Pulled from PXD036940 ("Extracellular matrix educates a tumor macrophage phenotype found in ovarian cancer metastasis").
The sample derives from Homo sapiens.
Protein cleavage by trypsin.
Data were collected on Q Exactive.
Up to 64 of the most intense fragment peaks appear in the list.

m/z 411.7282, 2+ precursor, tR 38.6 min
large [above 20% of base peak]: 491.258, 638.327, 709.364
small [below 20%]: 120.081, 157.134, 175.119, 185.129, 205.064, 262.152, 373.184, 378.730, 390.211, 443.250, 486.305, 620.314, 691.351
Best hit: LAFTQSR
Posterior probability: 99%
Chemical formula: C36H59N11O11 | Precursor error: +2.8 ppm | Bonds covered: 6 of 6 | Protein: Laminin subunit alpha-4 (LAMA4, Q16363) | Protein's organism: Homo sapiens | Observed mass: 821.442 Da
Peak assignments:
- Imm-F, 120.081
- a2, 157.134
- y1, 175.119
- b2, 185.129
- y2, 262.152
- y3-NH3, 373.184
- y3, 390.211
- y4, 491.258
- y5-H2O, 620.314
- y5, 638.327
- y6-H2O, 691.351
- y6, 709.364